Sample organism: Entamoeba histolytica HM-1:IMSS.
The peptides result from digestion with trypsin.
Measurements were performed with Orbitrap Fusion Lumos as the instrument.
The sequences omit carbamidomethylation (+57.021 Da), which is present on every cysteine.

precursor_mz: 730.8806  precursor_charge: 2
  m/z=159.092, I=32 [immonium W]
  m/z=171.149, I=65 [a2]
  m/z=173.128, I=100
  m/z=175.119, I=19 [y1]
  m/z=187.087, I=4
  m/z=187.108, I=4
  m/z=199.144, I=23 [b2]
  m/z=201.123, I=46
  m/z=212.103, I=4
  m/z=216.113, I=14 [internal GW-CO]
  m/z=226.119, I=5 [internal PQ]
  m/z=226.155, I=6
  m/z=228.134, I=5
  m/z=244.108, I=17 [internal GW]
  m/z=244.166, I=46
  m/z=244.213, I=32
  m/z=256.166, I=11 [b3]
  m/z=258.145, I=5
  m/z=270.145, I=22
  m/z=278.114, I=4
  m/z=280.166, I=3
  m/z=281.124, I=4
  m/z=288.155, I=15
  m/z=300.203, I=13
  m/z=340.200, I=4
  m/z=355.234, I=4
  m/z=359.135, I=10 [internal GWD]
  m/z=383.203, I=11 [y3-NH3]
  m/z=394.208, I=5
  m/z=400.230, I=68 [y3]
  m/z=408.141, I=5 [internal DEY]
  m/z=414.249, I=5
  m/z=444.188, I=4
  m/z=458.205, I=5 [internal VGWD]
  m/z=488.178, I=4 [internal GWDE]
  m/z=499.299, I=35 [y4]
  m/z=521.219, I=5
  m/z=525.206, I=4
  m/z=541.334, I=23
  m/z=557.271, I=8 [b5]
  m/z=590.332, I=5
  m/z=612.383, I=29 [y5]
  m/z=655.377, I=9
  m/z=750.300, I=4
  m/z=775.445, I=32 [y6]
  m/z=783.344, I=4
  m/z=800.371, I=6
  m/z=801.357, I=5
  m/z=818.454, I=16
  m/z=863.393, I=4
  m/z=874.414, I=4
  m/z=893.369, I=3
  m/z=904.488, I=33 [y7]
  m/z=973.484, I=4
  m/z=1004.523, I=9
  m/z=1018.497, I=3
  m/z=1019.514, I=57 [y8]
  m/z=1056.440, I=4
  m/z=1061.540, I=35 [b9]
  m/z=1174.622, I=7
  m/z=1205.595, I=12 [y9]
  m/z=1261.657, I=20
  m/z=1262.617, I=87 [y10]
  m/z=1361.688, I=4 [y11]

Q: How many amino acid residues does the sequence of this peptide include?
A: 12 amino acid residues.

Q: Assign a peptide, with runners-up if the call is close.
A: VVGWDEYIVPQR
Confidence: almost certain, 99%

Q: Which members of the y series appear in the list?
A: y1, y3, y4, y5, y6, y7, y8, y9, y10 and y11.